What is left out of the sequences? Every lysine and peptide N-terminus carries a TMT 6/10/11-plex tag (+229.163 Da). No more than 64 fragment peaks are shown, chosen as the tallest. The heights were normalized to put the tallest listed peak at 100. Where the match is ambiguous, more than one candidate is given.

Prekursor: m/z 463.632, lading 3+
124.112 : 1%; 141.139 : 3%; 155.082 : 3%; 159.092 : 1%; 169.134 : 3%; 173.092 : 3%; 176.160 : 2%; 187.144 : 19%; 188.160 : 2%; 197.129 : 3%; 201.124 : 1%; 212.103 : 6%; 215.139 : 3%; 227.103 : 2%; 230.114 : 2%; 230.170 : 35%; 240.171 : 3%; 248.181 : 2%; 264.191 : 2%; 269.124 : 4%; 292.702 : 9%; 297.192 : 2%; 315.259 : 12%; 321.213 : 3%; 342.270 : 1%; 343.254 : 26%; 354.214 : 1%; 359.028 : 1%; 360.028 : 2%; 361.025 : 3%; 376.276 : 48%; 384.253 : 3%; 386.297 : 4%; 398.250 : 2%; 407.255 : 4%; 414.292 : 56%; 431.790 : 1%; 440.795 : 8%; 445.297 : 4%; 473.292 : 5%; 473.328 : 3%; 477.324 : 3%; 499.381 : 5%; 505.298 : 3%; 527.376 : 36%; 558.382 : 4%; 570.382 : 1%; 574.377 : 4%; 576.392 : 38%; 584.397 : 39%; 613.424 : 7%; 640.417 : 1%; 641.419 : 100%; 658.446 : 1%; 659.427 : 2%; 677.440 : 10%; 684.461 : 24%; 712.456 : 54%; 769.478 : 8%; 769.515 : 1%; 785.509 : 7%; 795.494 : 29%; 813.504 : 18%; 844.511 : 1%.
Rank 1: IALGGATLSK (99%)
Mods: only the fixed ones | Formula: C57[13C]8H115N13[15N]2O17 | Cleavages seen: 8 of 9 | Source protein: GH17980p (Dmel\CG3397, Q9VGF1) | Position in protein: 37-46 | Protein's organism: Drosophila melanogaster
Annotated peaks:
b5: 641.42
b2: 414.29
b6: 712.46
y1: 376.28
b4: 584.40
y3: 576.39
b3: 527.38
intact tag: 230.17
b7-18: 795.49
b1: 343.25
a6: 684.46
TL-28 internal: 187.14
b7: 813.50
a1: 315.26
y4: 677.44
a5: 613.42
a7: 785.51
GAT-18 internal: 212.10
a3: 499.38
y2-18: 445.30
a2: 386.30
y3-18: 558.38
AT-18 internal: 155.08
AT internal: 173.09
TL-18 internal: 197.13
TL internal: 215.14
GAT internal: 230.11
y4-18: 659.43
y7-18: 844.51
LS internal: 201.12

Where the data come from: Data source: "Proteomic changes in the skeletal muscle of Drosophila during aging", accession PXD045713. Sample species: Drosophila melanogaster. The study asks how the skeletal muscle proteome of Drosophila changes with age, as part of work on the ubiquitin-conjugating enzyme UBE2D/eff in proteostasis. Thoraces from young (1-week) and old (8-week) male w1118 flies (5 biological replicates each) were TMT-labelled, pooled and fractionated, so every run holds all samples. Cleavage enzyme: trypsin. Tandem mass spectra were obtained on Orbitrap Fusion by means of HCD fragmentation.